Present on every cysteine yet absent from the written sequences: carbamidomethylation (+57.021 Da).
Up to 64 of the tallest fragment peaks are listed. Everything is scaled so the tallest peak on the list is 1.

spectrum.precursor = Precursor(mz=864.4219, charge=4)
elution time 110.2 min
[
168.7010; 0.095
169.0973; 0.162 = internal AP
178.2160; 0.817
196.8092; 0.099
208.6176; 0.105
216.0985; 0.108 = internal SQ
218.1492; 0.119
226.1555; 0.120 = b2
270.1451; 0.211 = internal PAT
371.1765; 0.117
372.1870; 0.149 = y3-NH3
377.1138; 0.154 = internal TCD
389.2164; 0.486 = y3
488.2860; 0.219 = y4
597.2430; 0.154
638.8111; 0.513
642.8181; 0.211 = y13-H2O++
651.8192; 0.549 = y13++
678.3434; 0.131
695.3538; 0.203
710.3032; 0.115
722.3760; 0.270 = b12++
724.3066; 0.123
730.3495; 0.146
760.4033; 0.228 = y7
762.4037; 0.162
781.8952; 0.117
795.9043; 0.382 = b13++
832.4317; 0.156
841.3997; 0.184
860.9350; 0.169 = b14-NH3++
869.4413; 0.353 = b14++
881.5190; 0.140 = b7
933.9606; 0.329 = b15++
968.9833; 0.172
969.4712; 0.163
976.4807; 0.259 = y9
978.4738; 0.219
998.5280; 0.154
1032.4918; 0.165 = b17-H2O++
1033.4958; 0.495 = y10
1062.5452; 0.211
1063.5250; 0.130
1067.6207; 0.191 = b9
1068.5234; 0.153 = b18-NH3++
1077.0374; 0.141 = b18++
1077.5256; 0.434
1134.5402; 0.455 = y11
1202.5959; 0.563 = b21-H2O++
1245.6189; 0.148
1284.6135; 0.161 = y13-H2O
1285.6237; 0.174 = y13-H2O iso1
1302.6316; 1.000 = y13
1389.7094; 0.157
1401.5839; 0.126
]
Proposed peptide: KPWEKLVSVTCDFFESQAPATGSENSAVNQK - 90%
Modifications: only the fixed ones
Chemical formula: C151H232N40O51S
Monoisotopic mass: 3453.6511 Da
Cleavages seen: 14 of 30
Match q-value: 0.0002
Order taken from the database: K1-P2, W3-V7, S8-V9, T10-D12, S16-A18, P19-A20, S23-E24, N25-A27, N29-K31

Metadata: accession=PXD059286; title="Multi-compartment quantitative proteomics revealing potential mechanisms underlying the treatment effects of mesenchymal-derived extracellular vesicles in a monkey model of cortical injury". Species sampled: Macaca mulatta. Experimental condition: material: depleted plasma; health: cortical injury of primary motor cortex; time: 14 days after injury (before second infusion). Digestion of the proteins employed trypsin. Spectra were acquired by HCD fragmentation; the instrument was Orbitrap Fusion Lumos.